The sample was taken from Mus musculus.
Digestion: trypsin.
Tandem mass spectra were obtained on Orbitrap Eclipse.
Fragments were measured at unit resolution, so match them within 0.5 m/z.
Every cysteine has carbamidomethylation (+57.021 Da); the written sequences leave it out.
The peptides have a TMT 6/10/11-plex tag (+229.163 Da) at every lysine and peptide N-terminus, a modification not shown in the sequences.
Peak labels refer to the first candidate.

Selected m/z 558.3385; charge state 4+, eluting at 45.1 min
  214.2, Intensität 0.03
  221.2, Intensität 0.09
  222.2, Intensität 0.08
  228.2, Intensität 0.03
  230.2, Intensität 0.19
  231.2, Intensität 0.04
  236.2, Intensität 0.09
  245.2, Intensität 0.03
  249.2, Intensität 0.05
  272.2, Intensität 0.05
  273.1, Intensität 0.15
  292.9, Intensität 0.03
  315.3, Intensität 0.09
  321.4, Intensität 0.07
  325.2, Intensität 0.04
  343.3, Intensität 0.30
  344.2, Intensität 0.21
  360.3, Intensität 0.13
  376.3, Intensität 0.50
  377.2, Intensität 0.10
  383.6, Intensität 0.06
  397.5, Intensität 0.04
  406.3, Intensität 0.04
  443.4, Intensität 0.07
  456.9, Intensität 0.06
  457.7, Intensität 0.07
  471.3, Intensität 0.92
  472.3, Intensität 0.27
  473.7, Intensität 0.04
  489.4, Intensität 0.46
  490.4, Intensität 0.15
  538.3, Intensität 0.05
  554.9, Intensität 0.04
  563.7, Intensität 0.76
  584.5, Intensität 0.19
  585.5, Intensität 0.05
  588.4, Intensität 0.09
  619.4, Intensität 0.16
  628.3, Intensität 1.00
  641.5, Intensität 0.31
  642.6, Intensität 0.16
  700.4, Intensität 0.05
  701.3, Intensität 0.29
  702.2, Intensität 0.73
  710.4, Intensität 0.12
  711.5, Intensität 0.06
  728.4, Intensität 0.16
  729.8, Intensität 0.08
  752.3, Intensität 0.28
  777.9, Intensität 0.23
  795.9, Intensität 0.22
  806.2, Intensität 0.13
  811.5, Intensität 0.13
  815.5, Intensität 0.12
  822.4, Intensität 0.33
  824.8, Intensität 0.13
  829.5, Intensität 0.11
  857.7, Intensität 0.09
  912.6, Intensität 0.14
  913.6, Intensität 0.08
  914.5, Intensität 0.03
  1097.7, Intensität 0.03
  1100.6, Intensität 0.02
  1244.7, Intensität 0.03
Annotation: y1 (376.3), y2 (489.4), y2(2+) (245.2), y3 (588.4), y5 (815.5), y6 (912.6), y6(2+) (456.9), y8(2+) (563.7), y9(2+) (628.3), y10(2+) (701.3), y11(2+) (752.3), y12(2+) (795.9), b1 (343.3), b2 (471.3), b3 (584.5), b4 (641.5), b5 (728.4), b6 (829.5), b13(2+) (822.4), b5-H2O (710.4), b6-H2O (811.5), a1 (315.3), a2 (443.4), b2(2+) or y2-H2O(2+) (236.2), y1+i (377.2), y2+i (490.4), b3+i (585.5), b4+i (642.6), y6+i (913.6)
Interpretation: IQIGSTFEGRPINVLK [0.99]
Molecular formula: C96[13C]8H174N24[15N]2O27 | Matched intensity: 67% | Bond coverage: 13 of 15 | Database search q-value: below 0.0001 | Observed mass: 2229.325 Da | Stretches of unproven order: G9-R10, I12-N13